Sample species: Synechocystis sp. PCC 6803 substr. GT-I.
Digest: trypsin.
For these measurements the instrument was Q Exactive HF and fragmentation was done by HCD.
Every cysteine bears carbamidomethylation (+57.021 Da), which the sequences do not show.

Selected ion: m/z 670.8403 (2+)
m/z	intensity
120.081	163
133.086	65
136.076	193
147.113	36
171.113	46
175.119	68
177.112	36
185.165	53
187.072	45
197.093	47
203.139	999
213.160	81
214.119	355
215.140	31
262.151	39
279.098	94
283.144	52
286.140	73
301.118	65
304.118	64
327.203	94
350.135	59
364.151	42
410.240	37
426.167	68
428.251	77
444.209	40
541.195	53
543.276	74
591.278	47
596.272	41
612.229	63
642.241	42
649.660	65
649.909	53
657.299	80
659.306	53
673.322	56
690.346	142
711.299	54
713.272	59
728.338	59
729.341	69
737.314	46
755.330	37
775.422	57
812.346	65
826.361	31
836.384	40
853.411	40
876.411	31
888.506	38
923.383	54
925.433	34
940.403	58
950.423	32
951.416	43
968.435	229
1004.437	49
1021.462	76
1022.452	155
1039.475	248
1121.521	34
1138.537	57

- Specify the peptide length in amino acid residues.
  Residues: 12.

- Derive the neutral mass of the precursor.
  (m/z − 1.00728) × 2 = 1339.666 Da.

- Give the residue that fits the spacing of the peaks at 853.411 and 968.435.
  They sit 115.024 apart, and that matches aspartate (D) (residue mass 115.027).

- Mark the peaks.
    120.081 imm(F)
  136.076 imm(Y)
  171.113 int(AV)
  185.165 int(VL-CO)
  187.072 int(DA)
  197.093 b2-NH3
  203.139 y2
  213.160 int(VL)
  214.119 b2
  215.140 int(LT)
  279.098 int(YD)
  286.140 int(DAV)
  327.203 b3
  350.135 int(YDA)
  364.151 int(TDF)
  410.240 b4-H2O
  426.167 int(DFY)
  428.251 b4
  444.209 int(NLTD)
  541.195 int(DFYD)
  543.276 b5
  673.322 b6-NH3
  690.346 b6
  836.384 b7-NH3
  853.411 b7
  950.423 b8-H2O
  951.416 b8-NH3
  968.435 b8
  1021.462 b9-H2O
  1022.452 b9-NH3
  1039.475 b9
  1121.521 b10-NH3
  1138.537 b10

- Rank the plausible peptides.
  VNLTDFYDAVLA (very high)

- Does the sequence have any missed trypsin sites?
  The peptide contains none.